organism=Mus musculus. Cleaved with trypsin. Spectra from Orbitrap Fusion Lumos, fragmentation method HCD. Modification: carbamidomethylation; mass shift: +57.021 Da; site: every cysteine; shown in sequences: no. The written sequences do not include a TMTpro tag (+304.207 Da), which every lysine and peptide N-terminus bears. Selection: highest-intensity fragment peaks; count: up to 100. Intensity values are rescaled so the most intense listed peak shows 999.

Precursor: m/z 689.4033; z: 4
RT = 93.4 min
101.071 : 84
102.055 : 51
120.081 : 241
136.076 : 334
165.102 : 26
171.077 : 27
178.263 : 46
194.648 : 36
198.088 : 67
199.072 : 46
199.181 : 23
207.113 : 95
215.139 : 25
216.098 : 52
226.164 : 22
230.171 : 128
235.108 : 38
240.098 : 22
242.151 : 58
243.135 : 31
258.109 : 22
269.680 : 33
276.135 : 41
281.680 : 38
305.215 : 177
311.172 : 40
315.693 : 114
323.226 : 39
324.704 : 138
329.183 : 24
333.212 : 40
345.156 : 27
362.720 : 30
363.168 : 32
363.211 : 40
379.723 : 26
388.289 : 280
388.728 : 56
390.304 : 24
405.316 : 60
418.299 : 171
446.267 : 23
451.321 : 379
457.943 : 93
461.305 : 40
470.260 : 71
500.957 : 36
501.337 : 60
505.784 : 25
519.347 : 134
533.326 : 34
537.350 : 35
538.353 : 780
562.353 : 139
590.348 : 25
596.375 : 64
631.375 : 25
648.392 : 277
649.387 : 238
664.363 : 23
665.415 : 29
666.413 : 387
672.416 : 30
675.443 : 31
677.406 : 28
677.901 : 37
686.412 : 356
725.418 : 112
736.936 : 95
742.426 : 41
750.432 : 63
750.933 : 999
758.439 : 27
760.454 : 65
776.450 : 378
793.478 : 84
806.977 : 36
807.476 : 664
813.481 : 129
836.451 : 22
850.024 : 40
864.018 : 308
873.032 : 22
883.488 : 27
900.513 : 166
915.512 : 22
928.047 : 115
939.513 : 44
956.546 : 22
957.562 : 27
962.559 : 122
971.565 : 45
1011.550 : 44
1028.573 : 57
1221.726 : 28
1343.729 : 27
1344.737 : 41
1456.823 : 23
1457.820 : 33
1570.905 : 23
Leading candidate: LTEQYKELLQSFQSK (99%)
PTMs: only the fixed ones
Formula: C107[13C]21H207N23[15N]6O36
Theoretical neutral mass: 2753.5785 Da
Matched intensity: 78%
Order taken from the database: none
Matched peaks:
451.321: y1
226.164: y1^2
538.353: y2
269.680: y2^2
666.413: y3
813.481: y4
900.513: y5
1028.573: y6
418.299: b1
519.347: b2
648.392: b3
776.450: b4
939.513: b5
686.412: b6^2
750.933: b7^2
807.476: b8^2
864.018: b9^2
928.047: b10^2
971.565: b11^2
649.387: y3-NH3
324.704: y3-H2O^2
883.488: y5-NH3
1011.550: y6-NH3
505.784: y6-H2O^2
501.337: b2-H2O
758.439: b4-H2O
677.406: b6-H2O^2
677.901: b6-NH3^2
742.426: b7-NH3^2
962.559: b11-H2O^2
390.304: a1
198.088: internal QS-H2O
207.113: internal SF-CO
215.139: internal EL-CO
216.098: internal QS
235.108: internal SF
240.098: internal EQ-H2O
242.151: internal LQ
243.135: internal EL
258.109: internal EQ
276.135: internal FQ
311.172: internal LQS-H2O
329.183: internal LQS
345.156: internal QSF-H2O
363.168: internal QSF
562.353: internal KE
596.375: internal YK
725.418: internal YKE
101.071: Imm-Q
102.055: Imm-E
120.081: Imm-F
136.076: Imm-Y
305.215: tag ion